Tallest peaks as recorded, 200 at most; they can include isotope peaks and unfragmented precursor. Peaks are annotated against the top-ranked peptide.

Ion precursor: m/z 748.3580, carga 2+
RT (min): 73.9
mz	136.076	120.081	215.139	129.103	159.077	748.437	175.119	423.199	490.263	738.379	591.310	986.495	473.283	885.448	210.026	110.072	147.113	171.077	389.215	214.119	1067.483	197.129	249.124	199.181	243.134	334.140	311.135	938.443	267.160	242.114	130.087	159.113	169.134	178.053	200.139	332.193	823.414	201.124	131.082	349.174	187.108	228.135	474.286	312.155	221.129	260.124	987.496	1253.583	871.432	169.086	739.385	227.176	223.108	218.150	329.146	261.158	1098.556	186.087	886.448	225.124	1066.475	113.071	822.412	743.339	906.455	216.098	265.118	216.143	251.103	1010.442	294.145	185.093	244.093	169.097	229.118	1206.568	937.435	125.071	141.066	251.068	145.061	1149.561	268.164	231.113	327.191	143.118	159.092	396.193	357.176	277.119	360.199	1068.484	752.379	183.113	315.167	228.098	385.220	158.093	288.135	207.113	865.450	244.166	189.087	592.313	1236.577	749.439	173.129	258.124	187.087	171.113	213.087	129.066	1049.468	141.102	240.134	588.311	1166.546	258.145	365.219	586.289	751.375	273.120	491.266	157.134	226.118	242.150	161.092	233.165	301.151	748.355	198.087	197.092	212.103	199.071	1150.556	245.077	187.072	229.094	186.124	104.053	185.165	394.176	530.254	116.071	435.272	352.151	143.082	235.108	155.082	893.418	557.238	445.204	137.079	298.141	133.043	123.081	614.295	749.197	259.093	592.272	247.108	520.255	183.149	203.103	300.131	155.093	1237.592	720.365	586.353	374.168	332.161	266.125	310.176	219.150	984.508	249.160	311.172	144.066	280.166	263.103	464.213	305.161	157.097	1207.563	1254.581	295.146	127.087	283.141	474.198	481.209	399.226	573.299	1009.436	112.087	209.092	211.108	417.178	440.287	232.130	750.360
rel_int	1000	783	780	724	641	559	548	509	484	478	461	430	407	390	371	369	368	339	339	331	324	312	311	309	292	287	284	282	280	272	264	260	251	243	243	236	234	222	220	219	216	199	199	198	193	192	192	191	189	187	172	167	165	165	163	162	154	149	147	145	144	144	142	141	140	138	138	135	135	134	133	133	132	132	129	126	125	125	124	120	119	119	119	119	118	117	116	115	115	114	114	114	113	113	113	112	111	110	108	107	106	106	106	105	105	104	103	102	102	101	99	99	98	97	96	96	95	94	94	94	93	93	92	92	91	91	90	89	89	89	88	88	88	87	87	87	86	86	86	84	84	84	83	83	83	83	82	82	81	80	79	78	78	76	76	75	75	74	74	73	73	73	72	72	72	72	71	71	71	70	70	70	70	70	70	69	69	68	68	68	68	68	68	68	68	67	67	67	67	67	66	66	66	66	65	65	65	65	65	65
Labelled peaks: y(1) (147.113), y(2) (218.150), y(3) (332.193), y(4) (389.215), y(5) (490.263), y(6) (591.310), y(7) (738.379), y(8) (885.448), y(9) (986.495), y(10) (1149.561), b(2) (159.077), b(3) (260.124), y(1)-H2O (129.103), y(1)-NH3 (130.087), y(2)-H2O (200.139), y(2)-NH3 (201.124), y(3)-NH3 (315.167), y(6)-H2O (573.299), y(7)-H2O (720.365), b(2)-H2O (141.066), b(3)-H2O (242.114), b(4)-H2O (329.146), a(2) (131.082), a(3) (232.130), parent²⁺ (748.355), int. TGN (273.120), int. TSY-H2O (334.140), int. TSY (352.151), int. TTGN (374.168), int. TFF (396.193), immonium F (120.081), immonium Y (136.076), immonium Y 13C (137.079), y(5) 13C (491.266), y(6) 13C (592.313), y(7) 13C (739.385), y(8) 13C (886.448), y(9) 13C (987.496), y(10) 13C (1150.556)
Ranked matches: {"TGTSYTFFTTGNAK": "99%"}
Modified residues: none; Formula: C67H98N16O23; Calculated mass: 1494.6991 Da; Precursor error: +1.6 ppm; Matched intensity: 32%; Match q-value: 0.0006; Neutral mass: 1494.701 Da; Residues the ladder does not order: T1-G2

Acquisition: Proteolytic enzyme: trypsin. Spectra were recorded on Q Exactive using HCD fragmentation.